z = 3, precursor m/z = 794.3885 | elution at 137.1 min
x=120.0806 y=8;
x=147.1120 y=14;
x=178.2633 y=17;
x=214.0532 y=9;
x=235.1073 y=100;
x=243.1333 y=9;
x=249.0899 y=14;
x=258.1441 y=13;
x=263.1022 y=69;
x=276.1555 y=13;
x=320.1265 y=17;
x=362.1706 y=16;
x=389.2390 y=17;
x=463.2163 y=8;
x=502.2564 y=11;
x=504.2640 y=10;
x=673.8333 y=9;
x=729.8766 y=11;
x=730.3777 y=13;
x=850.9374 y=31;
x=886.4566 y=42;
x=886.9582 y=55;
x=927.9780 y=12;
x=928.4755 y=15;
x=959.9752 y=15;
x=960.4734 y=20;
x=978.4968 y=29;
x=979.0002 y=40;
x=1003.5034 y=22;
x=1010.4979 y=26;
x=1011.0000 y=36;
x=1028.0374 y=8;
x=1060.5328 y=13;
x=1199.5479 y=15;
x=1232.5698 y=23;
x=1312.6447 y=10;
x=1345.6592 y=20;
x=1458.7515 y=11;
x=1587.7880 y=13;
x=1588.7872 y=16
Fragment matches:
m/z 147.11: y1
m/z 276.16: y2
m/z 389.24: y3
m/z 504.26: y4
m/z 1003.50: y8
m/z 502.26: y8 2+
m/z 1232.57: y10
m/z 1345.66: y11
m/z 1458.75: y12
m/z 729.88: y12 2+
m/z 1587.79: y13
m/z 850.94: y14 2+
m/z 886.46: y15 2+
m/z 959.98: y16 2+
m/z 1010.50: y17 2+
m/z 263.10: b2
m/z 362.17: b3
m/z 463.22: b4
m/z 258.14: y2-H2O
m/z 927.98: y16-CH4SO 2+
m/z 978.50: y17-CH4SO 2+
m/z 730.38: b7-CH4SO
m/z 235.11: a2
m/z 243.13: int IE
m/z 249.09: int TM(ox)
m/z 320.13: int TM(ox)A
m/z 120.08: imm(F)
m/z 886.96: y15 2+ iso1
m/z 928.48: y16-CH4SO 2+ iso1
m/z 960.47: y16 2+ iso1
m/z 979.00: y17-CH4SO 2+ iso1
m/z 1011.00: y17 2+ iso1
m/z 1588.79: y13 iso1
Peptide candidates:
- DFVTM(ox)AIEIINDIRDDDIEK, confident
Chemical formula: C102H165N25O38S | Error: -1.3 ppm | Bond coverage: 14 of 19 | Neutral mass: 2380.144 Da | Residues whose order the peaks leave open: D1-F2, N11-D12, I13-D16

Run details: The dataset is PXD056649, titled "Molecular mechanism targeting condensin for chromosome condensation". Species sampled: Saccharomyces cerevisiae. Conditions of this sample: material: recombinant Sgo1 (350-590) with Ycg1 (6-932, delta 499-555)-Brn1 (384-529); treatment: BS3 crosslinking; extract: gel band, trypsin digest. The digest was prepared with trypsin. Instrument of acquisition: Orbitrap Fusion Lumos.